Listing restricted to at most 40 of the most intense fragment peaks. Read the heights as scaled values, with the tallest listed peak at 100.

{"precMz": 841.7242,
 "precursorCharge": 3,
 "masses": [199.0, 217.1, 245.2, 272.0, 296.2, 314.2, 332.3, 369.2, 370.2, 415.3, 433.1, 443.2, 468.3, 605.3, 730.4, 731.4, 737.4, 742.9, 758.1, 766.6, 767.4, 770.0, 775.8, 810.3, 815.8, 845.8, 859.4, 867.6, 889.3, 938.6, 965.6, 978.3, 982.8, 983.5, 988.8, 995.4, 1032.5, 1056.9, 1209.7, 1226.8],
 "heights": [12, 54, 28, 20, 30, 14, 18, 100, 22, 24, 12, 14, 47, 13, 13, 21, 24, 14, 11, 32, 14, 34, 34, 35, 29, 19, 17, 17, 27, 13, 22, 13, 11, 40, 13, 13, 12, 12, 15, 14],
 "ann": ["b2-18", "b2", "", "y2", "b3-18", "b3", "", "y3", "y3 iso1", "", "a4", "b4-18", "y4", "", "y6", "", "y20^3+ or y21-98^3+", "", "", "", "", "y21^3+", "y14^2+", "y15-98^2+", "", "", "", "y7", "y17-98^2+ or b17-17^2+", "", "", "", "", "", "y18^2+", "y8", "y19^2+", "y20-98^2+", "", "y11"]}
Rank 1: ESPFSTSAS(ph)PLLSGSQHFDVPPR
Match probability: 80%
Close rivals: ESPFSTSASPLLS(ph)GSQHFDVPPR [5%]; ESPFSTS(ph)ASPLLSGSQHFDVPPR [5%]
The fragments leave the site open.
Taxon: Homo sapiens

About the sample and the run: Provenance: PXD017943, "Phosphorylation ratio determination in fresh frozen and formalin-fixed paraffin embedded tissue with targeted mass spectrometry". Species of origin: Homo sapiens. Conditions of this sample: material: fresh frozen brain tissue; clinical group: glioblastoma multiforme. Mass spectrometer used: Orbitrap Fusion Lumos. Fragment masses are of low resolution, good to about 0.5 m/z.